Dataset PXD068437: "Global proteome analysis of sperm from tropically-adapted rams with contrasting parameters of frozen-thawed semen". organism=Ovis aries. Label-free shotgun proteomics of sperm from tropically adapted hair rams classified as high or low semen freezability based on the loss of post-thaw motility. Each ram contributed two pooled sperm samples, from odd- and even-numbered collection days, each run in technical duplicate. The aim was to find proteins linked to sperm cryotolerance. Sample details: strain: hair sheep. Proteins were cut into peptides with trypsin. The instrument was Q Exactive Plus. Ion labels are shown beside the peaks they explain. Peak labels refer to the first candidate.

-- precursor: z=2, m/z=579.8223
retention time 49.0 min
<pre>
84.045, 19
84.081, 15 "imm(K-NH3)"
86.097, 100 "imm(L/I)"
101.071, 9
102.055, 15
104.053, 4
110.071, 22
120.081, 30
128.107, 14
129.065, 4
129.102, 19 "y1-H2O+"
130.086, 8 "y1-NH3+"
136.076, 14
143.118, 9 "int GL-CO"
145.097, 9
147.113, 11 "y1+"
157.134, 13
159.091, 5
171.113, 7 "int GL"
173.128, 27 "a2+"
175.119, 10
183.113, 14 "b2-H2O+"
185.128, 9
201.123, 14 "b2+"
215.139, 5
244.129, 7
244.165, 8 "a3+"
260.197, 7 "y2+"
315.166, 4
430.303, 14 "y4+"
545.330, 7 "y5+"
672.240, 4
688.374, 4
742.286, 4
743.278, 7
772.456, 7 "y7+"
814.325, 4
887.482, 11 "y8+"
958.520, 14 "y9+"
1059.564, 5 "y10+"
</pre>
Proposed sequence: VTADNLDGLLK
Confidence in the match: high, 99%
Modified residues: none
Matched intensity: 58%
Bond coverage: 8 of 10
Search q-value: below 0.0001